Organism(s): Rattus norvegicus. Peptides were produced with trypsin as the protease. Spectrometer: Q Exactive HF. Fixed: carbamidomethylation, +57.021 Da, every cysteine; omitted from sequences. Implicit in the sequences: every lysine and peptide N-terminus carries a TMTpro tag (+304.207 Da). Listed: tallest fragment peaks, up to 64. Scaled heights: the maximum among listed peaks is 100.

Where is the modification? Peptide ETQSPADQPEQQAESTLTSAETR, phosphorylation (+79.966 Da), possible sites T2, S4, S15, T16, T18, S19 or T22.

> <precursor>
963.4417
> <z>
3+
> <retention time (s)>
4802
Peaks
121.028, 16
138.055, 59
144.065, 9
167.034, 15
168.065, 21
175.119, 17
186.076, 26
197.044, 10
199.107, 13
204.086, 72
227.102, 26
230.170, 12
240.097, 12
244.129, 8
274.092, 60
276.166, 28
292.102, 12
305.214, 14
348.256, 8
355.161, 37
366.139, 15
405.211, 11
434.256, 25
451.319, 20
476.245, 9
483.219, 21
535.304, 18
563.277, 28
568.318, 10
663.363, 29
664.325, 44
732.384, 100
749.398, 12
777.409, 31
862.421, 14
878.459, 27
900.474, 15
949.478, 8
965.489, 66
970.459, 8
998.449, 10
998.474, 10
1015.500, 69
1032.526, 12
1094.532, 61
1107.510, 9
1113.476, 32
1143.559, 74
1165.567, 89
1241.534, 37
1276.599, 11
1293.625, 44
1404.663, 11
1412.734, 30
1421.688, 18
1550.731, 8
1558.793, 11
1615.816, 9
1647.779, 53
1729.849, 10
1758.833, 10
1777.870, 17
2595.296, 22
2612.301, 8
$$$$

Fits S4, not T2: b2 at 535.304 and b3 at 663.363. A modification at S4 accounts for y9 at 965.489, y10 at 1094.532 and y11 at 1165.567, whereas one at S15 does not. The modification must be on S4, not on T16, to fit y9 at 965.489, y10 at 1094.532 and y11 at 1165.567. The site is S4: ETQS(+79.97)PADQPEQQAESTLTSAETR.

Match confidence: very strong, 99%
Ion assignments:
b4-H3PO4: 732.38
y11: 1165.57
b8-H3PO4: 1143.56
b7-H3PO4: 1015.50
y9: 965.49
y10: 1094.53
y15: 1647.78
y12: 1293.63
y6: 664.33
b8: 1241.53
internal QPE: 355.16
b7: 1113.48
y7: 777.41
b3: 663.36
y5: 563.28
y2: 276.17
y8: 878.46
internal PE: 227.10
b1: 434.26
internal QPEQ: 483.22
b2: 535.30
y13: 1421.69
y1: 175.12
b6-H3PO4: 900.47
tag ion: 305.21
internal PE-CO: 199.11
y12-NH3: 1276.60
y13-NH3: 1404.66
y3: 405.21
b6: 998.45
y4: 476.25
a6: 970.46
y14: 1550.73